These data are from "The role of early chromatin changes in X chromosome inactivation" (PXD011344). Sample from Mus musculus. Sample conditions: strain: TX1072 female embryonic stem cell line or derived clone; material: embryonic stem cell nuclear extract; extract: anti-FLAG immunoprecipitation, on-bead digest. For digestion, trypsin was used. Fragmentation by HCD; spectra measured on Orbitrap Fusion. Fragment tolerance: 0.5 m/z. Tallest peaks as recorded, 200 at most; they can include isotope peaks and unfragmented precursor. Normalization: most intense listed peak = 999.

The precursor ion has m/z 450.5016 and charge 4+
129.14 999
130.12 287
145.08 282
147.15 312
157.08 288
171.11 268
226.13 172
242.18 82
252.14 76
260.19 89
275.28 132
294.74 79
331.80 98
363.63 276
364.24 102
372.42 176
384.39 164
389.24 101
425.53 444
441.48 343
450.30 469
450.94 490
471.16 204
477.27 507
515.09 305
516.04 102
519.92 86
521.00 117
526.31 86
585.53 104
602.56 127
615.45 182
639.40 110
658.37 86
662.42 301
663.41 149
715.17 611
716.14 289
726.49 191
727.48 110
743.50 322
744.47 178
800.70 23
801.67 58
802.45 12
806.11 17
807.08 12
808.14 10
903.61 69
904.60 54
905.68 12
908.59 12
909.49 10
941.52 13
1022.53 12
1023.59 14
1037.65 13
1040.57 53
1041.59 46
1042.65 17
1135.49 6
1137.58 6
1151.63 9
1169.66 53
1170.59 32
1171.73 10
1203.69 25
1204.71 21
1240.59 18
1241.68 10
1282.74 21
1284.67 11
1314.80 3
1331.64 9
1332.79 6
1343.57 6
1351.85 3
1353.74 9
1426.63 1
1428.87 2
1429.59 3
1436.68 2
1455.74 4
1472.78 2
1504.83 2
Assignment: TPTAPQYHLKPSAFLK [near certain]
Elemental formula: C85H131N21O22
Bond coverage: 9 of 15
Fragment assignments:
147.15 → y1
260.19 → y2
662.42 → y6
331.80 → y6++
903.61 → y8
1040.57 → y9
521.00 → y9++
1203.69 → y10
602.56 → y10++
715.17 → y12++
477.27 → y12+++
800.70 → y14++
441.48 → b12+++
129.14 → y1-H2O
242.18 → y2-H2O
389.24 → y3-H2O
471.16 → y12-H2O+++
171.11 → a2
663.41 → y6 isotope
1204.71 → y10 isotope